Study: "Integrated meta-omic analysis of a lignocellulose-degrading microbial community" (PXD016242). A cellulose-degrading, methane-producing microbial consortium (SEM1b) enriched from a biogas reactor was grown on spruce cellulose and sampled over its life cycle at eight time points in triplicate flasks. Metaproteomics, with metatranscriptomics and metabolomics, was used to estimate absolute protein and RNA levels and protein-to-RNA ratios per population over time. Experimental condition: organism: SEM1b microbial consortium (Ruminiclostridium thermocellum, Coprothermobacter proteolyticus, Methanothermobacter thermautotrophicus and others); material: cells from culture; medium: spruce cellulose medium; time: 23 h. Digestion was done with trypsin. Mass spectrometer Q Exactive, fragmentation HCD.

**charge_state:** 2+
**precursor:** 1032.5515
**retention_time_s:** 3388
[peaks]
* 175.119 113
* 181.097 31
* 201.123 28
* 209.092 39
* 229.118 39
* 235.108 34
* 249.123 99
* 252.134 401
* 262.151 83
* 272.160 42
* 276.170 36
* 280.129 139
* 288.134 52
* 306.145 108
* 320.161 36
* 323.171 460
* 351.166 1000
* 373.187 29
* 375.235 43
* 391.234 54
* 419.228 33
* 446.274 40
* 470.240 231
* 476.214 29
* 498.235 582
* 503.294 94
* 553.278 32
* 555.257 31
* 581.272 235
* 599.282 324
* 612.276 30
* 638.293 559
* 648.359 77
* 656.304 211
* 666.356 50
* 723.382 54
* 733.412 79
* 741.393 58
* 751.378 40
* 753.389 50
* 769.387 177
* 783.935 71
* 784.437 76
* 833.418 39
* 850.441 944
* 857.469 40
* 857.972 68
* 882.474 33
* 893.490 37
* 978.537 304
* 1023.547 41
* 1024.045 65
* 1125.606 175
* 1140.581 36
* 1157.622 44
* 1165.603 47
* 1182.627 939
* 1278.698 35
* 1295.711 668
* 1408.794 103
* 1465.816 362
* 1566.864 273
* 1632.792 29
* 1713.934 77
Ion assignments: {"y1 +R": 175.12, "y2 +S": 262.15, "y3 +I": 375.24, "y4 +A": 446.27, "y5 +G": 503.29, "y6 +Y": 666.36, "y7 +S": 753.39, "y8 +P": 850.44, "y9 +K": 978.54, "y10 +F": 1125.61, "y11 +G": 1182.63, "y12 +I": 1295.71, "y12²⁺": 648.36, "y13 +I": 1408.79, "y14 +G": 1465.82, "y14²⁺": 733.41, "y15 +T": 1566.86, "y15²⁺": 783.94, "y16 +F": 1713.93, "y16²⁺": 857.47, "b2 +[-17.0265]-QP": 209.09, "b3 +A": 280.13, "b4 +A": 351.17, "b5 +F": 498.24, "b6 +T": 599.28, "b7 +G": 656.30, "b8 +I": 769.39, "b9 +I": 882.47, "y8-NH3": 833.42, "y11-NH3": 1165.60, "b6-H2O": 581.27, "b7-H2O": 638.29, "b8-H2O": 751.38, "a2": 181.10, "a3": 252.13, "a4": 323.17, "a5": 470.24, "a8": 741.39, "parent-H2O²⁺": 1023.55, "parent-NH3²⁺": 1024.05, "internal IS": 201.12, "internal FT": 249.12, "internal TGI": 272.16, "internal FK": 276.17, "internal FTG-H2O": 288.13, "internal FTG": 306.15, "internal AFT": 320.16, "internal FTGI": 419.23, "internal PSYGA": 476.21, "y15²⁺ iso1": 784.44, "y16²⁺ iso1": 857.97}
Interpretation: [-17.0265]-QPAAFTGIIGFKPSYGAISR
Probability: 99%
PTMs: cyclisation to pyroglutamate on the N-terminus; Formula: C97H146N24O26; Calculated monoisotopic mass: 2063.0840 Da; Cleavages seen: 18 of 19; Protein: Glutamyl-tRNA(Gln) amidotransferase subunit A (gatA, B5Y6V0); Residues: 175-194; Organism: Coprothermobacter proteolyticus; Measured neutral mass: 2063.088 Da; Order taken from the database: Q1-P2